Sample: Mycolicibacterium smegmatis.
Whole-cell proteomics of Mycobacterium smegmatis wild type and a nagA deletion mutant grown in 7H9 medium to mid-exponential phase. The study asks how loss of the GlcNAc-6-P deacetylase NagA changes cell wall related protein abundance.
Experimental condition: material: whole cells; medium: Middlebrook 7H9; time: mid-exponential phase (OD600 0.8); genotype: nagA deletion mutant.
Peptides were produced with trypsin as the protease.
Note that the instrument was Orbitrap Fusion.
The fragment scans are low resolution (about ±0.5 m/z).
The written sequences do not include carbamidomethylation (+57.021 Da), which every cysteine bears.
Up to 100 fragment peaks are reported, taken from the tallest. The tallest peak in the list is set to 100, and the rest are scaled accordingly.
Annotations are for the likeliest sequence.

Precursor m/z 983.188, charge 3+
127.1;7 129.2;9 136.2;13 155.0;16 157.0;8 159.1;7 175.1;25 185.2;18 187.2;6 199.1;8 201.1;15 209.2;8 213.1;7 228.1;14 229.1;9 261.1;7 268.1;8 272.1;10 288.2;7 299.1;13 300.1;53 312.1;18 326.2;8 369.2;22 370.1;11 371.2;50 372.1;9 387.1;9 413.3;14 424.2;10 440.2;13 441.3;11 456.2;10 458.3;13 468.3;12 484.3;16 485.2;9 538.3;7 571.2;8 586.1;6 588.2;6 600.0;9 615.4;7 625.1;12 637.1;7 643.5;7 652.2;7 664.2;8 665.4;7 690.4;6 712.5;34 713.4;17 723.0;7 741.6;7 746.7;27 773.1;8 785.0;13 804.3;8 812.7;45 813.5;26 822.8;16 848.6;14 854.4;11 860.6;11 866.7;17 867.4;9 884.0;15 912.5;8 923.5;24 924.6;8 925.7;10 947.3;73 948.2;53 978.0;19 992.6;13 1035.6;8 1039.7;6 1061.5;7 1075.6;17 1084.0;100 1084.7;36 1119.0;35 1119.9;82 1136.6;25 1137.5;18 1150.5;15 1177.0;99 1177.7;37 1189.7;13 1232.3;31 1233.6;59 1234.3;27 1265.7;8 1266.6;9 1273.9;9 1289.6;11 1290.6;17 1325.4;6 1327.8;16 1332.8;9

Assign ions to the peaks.
a2	127.1
imm Y	136.2
b2	155.0
y1-H2O	157.0
y1	175.1
b3-H2O	268.1
y2	288.2
b4-H2O	369.2
b4	387.1
a5	458.3
b5-H2O	468.3
y4-H2O	484.3
y5	615.4
y12^2 or y19-H2O^3	664.2
y6	712.5
y6 M+1	713.4
y15^2	812.7
a9	912.5
y18^2	947.3
b22^2 or y10	1119.0
y22^2	1150.5
y11	1189.7

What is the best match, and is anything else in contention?
1. GPMTVYSGFDPTAPSLHAGHLVPLLTLR | confident